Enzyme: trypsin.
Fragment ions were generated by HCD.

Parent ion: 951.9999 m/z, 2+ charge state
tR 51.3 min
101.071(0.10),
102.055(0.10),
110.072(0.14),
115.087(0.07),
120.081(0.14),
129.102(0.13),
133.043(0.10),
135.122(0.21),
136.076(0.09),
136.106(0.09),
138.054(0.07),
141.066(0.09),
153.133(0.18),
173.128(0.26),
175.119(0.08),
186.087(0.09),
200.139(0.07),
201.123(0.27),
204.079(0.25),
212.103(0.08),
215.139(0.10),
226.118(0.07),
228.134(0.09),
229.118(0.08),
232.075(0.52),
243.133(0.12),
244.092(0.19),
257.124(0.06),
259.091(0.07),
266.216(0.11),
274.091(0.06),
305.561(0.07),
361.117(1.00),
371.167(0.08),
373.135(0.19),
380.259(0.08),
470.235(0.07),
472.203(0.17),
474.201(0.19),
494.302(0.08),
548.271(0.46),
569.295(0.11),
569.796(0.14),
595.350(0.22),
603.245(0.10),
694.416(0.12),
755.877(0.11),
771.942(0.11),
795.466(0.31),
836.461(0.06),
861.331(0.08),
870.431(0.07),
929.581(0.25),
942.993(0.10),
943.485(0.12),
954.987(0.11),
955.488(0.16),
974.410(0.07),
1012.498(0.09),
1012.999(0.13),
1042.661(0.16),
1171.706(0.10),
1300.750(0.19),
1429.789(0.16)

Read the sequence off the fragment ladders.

The precursor, m/z 951.9999 with charge state 2+, has neutral mass 1901.985 Da.

For the y series, read from the C-terminus and start from water plus a proton (19.018):
y1 153.133: +134.115 = K(+6.02)
y2 266.216: +113.083 = L/I
y3 380.259: +114.043 = N
y4 494.302: +114.043 = N
y5 595.350: +101.048 = T
y6 694.416: +99.066 = V
y7 795.466: +101.050 = T
y8 929.581: +134.115 = K(+6.02)
y9 1042.661: +113.080 = L/I
y10 1171.706: +129.045 = E
y11 1300.750: +129.044 = E
y12 1429.789: +129.039 = E
From: last y ion; to: whole peptide (MH+); difference: 473.20 = a gap of unknown composition

The b ladder begins at 1.007 (a proton) and is read from the N-terminus:
b2 232.075: +231.068 = a mass that would fit A + C(+57.02)
b3 361.117: +129.042 = E
b4 474.201: +113.084 = L/I
b5 603.245: +129.044 = E
b7 861.331: +258.086 = a gap consistent with E + E
b8 974.410: +113.079 = L/I

Together the steps give <231.068>ELEEELK[Label:13C(6)]TVTNNLK[Label:13C(6)], with each open stretch written as its mass. Read L as L or I.

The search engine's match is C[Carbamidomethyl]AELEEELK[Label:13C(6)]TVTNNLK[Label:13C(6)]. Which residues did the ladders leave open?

231.068 = C[Carbamidomethyl]A (calculated 231.068)
Total: 1901.981 Da calculated, 1901.985 Da from the precursor.

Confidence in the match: 99%
Ion assignments: b3 361.117, b2 232.075, y7 795.466, internal TV 201.123, internal TV-CO 173.128, y8 929.581, a2 204.079, y5 595.350, y1-H2O 135.122, b4 474.201, y11 1300.750, y1 153.133, y12 1429.789, y9 1042.661, precursor-NH3(2+) 943.485, internal EL 243.133, y6 694.416, y2 266.216, y13(2+) 771.942, a1 133.043, internal EL-CO 215.139, imm(E) 102.055, y10 1171.706, b5 603.245, precursor-H2O(2+) 942.993, y1-NH3 136.106, internal NL 228.134, y4 494.302, b7 861.331, y3 380.259, b8 974.410, internal EE 259.091, internal NL-CO 200.139, y14(2+) 836.461